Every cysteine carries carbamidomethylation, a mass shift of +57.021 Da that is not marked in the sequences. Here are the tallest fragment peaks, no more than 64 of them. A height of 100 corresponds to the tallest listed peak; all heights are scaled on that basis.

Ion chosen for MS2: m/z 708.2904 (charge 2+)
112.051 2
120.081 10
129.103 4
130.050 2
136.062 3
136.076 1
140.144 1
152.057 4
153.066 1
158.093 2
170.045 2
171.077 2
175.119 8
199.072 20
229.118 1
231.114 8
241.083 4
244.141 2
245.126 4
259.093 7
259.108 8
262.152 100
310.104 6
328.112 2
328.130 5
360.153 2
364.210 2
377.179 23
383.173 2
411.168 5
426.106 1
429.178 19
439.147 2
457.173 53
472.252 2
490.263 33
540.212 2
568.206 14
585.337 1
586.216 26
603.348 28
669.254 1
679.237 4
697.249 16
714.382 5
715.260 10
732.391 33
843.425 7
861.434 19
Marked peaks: imm(F) (120.081); y1-NH3 (158.093); y1 (175.119); internal-LD (229.118); a2 (231.114); internal-EE-H2O (241.083); y2-H2O (244.141); y2-NH3 (245.126); internal-EE (259.093); b2 (259.108); y2 (262.152); b3-H3PO4 (328.130); y3-NH3 (360.153); y3 (377.179); b3 (426.106); b4-H3PO4 (457.173); y4-H2O (472.252); y4 (490.263); y5-H2O (585.337); b5-H3PO4 (586.216); y5 (603.348); y6-H2O (714.382); b6-H3PO4 (715.260); y6 (732.391); y7-H2O (843.425); y7 (861.434)
Likeliest peptide: [-17.0265]-QFS[+79.9663]EEEILDSR, almost certain
PTMs: cyclisation to pyroglutamate on the N-terminus and phosphorylation on S3 | Theoretical neutral mass: 1414.5654 Da | Intensity explained: 77% | Bond coverage: 9 of 10 | Source protein: HSF-type DNA-binding domain-containing protein (A0A913XZ10) | Protein positions: 394-404

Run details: Taxonomy: Exaiptasia diaphana. The protease here was trypsin. These are deconvoluted peaks, so an ion of higher charge, the precursor included, can appear at its 1+ m/z.